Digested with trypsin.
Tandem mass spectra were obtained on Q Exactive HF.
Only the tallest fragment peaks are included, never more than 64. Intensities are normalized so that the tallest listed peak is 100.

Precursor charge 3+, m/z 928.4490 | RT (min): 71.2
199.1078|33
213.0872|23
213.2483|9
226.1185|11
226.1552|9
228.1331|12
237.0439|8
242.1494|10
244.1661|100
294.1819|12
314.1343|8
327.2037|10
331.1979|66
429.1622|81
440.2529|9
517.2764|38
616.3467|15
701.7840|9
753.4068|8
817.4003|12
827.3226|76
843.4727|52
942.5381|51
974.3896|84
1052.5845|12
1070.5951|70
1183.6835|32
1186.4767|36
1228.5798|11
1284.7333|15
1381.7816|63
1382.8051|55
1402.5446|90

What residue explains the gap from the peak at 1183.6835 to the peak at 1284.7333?
The gap comes to 101.0498. The residue that fits is threonine (T), residue mass 101.0477.

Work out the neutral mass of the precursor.
Result 2782.325 Da; calc: (m/z − 1.00728) × 3.

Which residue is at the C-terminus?
K, lysine.

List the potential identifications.
GC(+57.02)HNRSDFPDTDPTLQVNLVWSPK (prob. 99%)

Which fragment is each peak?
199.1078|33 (internal-PT)
213.0872|23 (internal-PD)
213.2483|9 (unknown)
226.1185|11 (unknown)
226.1552|9 (y2-H2O)
228.1331|12 (internal-QV)
237.0439|8 (unknown)
242.1494|10 (internal-LQ)
244.1661|100 (y2)
294.1819|12 (unknown)
314.1343|8 (internal-PDT)
327.2037|10 (internal-VNL)
331.1979|66 (y3)
429.1622|81 (internal-PDTD)
440.2529|9 (internal-PTLQ)
517.2764|38 (y4)
616.3467|15 (y5)
701.7840|9 (unknown)
753.4068|8 (unknown)
817.4003|12 (unknown)
827.3226|76 (b7)
843.4727|52 (y7)
942.5381|51 (y8)
974.3896|84 (b8)
1052.5845|12 (y9-H2O)
1070.5951|70 (y9)
1183.6835|32 (y10)
1186.4767|36 (b10)
1228.5798|11 (unknown)
1284.7333|15 (y11)
1381.7816|63 (y12)
1382.8051|55 (unknown)
1402.5446|90 (b12)

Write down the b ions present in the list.
b7, b8, b10 and b12.

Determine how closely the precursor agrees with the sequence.
The error is +4.3 ppm, given a calculated m/z of 928.4450.